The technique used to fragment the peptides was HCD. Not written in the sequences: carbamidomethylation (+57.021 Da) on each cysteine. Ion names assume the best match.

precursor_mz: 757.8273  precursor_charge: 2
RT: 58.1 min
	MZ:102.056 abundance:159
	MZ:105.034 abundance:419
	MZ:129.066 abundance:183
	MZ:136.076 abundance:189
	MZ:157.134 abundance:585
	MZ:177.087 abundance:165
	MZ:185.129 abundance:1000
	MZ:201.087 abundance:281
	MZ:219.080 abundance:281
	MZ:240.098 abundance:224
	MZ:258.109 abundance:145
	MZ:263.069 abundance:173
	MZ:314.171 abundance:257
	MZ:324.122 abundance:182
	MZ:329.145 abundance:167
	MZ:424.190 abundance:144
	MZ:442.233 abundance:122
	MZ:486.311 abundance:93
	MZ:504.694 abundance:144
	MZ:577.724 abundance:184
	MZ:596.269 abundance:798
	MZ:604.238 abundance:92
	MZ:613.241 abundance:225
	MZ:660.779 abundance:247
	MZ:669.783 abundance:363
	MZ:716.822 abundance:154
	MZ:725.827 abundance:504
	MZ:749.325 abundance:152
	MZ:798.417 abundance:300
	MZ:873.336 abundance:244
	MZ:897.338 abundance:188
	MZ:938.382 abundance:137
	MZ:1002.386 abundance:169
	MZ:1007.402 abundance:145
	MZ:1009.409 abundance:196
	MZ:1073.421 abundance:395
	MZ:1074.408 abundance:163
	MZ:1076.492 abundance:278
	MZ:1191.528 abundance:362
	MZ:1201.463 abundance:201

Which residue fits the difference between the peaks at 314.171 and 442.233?
The spacing of 128.062 matches glutamine (Q), whose residue mass is 128.059.

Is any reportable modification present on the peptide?
Yes, this peptide has oxidation on M11.

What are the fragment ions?
177.09 y2 | 324.12 y3 | 873.34 y7 | 1002.39 y8 | 1073.42 y9 | 1201.46 y10 | 185.13 b2 | 314.17 b3 | 442.23 b4 | 798.42 b7 | 1076.49 b9 | 1191.53 b10 | 596.27 b10²⁺ | 669.78 b11²⁺ | 938.38 y8-CH4SO | 660.78 b11-H2O²⁺ | 157.13 a2 | 725.83 prec-CH4SO²⁺ | 749.33 prec-NH3²⁺ | 201.09 internal AE | 219.08 internal M[Oxidation]A | 240.10 internal EQ-H2O | 258.11 internal EQ | 263.07 internal DM[Oxidation] | 329.15 internal AEQ | 102.06 imm E | 136.08 imm Y

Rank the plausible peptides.
LAEQAERYDDM[Oxidation]AS, probability 0.99

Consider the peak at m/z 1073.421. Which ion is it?
Peak m/z 1073.421 -> y9: the last 9 residues (AERYDDMAS), charge 1+.

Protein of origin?
14-3-3 protein eta (YWHAH, Q04917), residues 13 to 25.